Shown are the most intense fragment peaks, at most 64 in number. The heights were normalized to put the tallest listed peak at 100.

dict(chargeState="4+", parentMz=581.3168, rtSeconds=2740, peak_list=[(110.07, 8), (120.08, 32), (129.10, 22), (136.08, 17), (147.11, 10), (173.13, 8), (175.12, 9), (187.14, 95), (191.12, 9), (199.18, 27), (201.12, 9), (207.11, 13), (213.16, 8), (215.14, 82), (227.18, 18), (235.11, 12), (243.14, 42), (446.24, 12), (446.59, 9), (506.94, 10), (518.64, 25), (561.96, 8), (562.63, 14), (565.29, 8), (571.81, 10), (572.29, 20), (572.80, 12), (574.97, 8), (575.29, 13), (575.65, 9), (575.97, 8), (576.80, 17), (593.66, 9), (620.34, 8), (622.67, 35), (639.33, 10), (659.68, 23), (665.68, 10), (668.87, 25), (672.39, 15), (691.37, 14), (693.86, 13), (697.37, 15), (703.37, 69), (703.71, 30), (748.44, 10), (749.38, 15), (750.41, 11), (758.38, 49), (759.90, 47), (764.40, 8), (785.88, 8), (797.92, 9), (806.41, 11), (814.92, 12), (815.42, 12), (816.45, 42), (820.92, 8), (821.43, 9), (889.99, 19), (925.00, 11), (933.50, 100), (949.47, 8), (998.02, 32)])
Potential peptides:
* TLLESFLLQERIDEHLHTK: secure, 99%
Error: +0.1 ppm | Intensity explained: 59% | Observed mass: 2321.238 Da | Residues the ladder does not order: T1-L2, E10-D13, E14-T18
Peaks accounted for:
933.50  y15^2
187.14  a2
215.14  b2
703.37  y11^2
759.90  y12^2
816.45  y13^2
243.14  int(LE)
622.67  y15^3
998.02  y16^2
120.08  F immonium
199.18  int(LL-28)
129.10  y1-18
889.99  y14^2
227.18  int(LL)
691.37  b6
207.11  int(SF-28)
235.11  int(SF)
639.33  y10^2
665.68  y16^3
506.94  y12^3
147.11  y1
593.66  y14^3
764.40  y6
110.07  H immonium

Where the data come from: Sample conditions: run type: standard. Fragmentation type: HCD. No biological sample was used; the peptides were synthesised.